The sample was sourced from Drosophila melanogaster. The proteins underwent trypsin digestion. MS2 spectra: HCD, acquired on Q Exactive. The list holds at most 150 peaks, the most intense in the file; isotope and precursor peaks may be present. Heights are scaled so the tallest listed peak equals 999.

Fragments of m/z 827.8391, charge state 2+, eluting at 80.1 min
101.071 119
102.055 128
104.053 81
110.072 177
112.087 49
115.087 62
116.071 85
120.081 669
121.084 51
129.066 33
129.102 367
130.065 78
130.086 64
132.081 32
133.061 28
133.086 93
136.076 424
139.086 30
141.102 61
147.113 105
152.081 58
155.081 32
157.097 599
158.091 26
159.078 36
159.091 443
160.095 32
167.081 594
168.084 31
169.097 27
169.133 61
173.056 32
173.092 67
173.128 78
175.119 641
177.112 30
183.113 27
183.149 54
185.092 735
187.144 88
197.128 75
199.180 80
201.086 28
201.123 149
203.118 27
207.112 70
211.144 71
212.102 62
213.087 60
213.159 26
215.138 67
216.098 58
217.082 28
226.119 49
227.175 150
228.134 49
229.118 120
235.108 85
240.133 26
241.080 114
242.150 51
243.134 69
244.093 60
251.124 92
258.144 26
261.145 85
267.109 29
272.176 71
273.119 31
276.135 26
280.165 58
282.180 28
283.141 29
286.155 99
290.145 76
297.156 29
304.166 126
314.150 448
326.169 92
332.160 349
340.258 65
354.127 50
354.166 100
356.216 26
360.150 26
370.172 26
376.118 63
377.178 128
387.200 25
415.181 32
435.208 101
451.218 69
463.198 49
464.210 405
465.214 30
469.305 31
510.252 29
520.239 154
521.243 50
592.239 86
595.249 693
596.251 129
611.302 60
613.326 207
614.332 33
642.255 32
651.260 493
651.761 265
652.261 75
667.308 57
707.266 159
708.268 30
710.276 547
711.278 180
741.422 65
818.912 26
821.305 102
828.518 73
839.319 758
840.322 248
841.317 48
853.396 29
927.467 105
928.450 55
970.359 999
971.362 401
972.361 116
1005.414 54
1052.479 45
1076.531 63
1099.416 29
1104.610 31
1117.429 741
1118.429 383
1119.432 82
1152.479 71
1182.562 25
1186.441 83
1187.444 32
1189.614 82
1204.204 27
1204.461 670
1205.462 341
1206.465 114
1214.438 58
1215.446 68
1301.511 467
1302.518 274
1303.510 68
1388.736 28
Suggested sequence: (pyro)-QEIPSFMEDMSSDR
Certainty: 99%
PTMs: cyclisation to pyroglutamate on the N-terminus; Elemental formula: C68H103N17O27S2; Monoisotopic mass: 1653.6651 Da; Mass error: -0.9 ppm
Fragment matches:
* 175.119 = y1
* 290.145 = y2
* 377.178 = y3
* 464.210 = y4
* 595.249 = y5
* 710.276 = y6
* 839.319 = y7
* 970.359 = y8
* 1117.429 = y9
* 1204.461 = y10
* 1301.511 = y11
* 651.260 = y11++
* 241.080 = b2
* 354.166 = b3
* 451.218 = b4
* 158.091 = y1-NH3
* 273.119 = y2-NH3
* 360.150 = y3-NH3
* 821.305 = y7-H2O
* 1099.416 = y9-H2O
* 1186.441 = y10-H2O
* 642.255 = y11-H2O++
* 520.239 = b5-H2O
* 667.308 = b6-H2O
* 213.087 = a2
* 326.169 = a3
* 157.097 = PS-CO internal
* 167.081 = PS-H2O internal
* 183.149 = IP-CO internal
* 185.092 = PS internal
* 207.112 = SF-CO internal
* 211.144 = IP internal
* 215.138 = EI-CO internal
* 235.108 = SF internal
* 243.134 = EI internal
* 314.150 = PSF-H2O internal
* 332.160 = PSF internal
* 376.118 = MED internal
* 463.198 = PSFM internal
* 592.239 = PSFME internal
* 707.266 = PSFMED internal
* 101.071 = immonium Q
* 102.055 = immonium E
* 104.053 = immonium M
* 112.087 = immonium R-NH3
* 120.081 = immonium F
* 121.084 = immonium F iso1
* 168.084 = PS-H2O internal iso1
* 465.214 = y4 iso1
* 521.243 = b5-H2O iso1
* 596.251 = y5 iso1
* 651.761 = y11++ iso1
* 652.261 = y11++ iso2
* 708.268 = PSFMED internal iso1
* 711.278 = y6 iso1
* 840.322 = y7 iso1
* 971.362 = y8 iso1
* 972.361 = y8 iso2
* 1118.429 = y9 iso1
* 1119.432 = y9 iso2
* 1187.444 = y10-H2O iso1
* 1205.462 = y10 iso1
* 1206.465 = y10 iso2
* 1302.518 = y11 iso1
* 1303.510 = y11 iso2